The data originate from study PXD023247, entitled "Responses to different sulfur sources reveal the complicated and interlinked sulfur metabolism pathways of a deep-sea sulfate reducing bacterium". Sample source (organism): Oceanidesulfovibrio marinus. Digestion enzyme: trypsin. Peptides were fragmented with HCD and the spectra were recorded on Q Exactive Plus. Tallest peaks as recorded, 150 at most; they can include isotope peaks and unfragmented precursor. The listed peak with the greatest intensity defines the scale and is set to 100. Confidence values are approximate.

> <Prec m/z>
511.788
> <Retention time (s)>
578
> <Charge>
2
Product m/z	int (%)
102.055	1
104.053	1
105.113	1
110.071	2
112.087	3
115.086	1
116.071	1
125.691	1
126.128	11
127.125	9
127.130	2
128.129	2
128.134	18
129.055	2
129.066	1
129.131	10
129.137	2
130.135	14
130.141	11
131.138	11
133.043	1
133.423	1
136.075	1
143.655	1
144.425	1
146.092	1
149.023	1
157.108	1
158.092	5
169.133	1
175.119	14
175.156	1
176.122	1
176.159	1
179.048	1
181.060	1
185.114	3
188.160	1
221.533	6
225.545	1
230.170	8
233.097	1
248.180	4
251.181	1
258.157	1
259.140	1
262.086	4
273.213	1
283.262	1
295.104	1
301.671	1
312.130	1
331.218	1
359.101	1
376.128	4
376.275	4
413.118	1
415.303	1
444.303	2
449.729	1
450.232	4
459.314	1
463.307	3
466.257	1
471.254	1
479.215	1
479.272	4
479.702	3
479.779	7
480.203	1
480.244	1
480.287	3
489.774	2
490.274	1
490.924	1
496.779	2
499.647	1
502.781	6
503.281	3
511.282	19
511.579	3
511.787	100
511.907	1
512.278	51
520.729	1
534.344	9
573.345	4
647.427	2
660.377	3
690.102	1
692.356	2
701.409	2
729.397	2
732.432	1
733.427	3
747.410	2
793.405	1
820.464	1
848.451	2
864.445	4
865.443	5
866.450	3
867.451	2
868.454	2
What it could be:
1. (tmt)-TIESSTR (98%)
Formula: C39[13C]4H76N11[15N]O16; Explained intensity: 56%; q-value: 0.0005; Protein match: histidine kinase (DQK91_04280, A0A6P1ZKK6); Position in protein: 99-105; Taxon: Oceanidesulfovibrio marinus; Neutral mass: 1021.561 Da
Assigned peaks:
- parent^2, 511.787
- reporter, 128.134
- y1, 175.119
- reporter, 130.135
- reporter, 131.138
- reporter, 130.141
- reporter, 126.128
- reporter, 129.131
- reporter, 127.125
- tag ion, 230.170
- parent-H2O^2, 502.781
- y1-NH3, 158.092
- b3, 573.345
- y4, 450.232
- immonium R-NH3, 112.087
- parent-H2O^2 iso1, 503.281
- b4, 660.377
- b5, 747.410
- y6, 692.356
- b5-H2O, 729.397
- reporter, 127.130
- b2, 444.303
- reporter, 128.129
- b6, 848.451
- reporter, 129.137
- b1, 331.218
- y1 iso1, 176.122
- y2-NH3, 259.140
- immonium E, 102.055
- y1-H2O, 157.108
- a6, 820.464
- y2-H2O, 258.157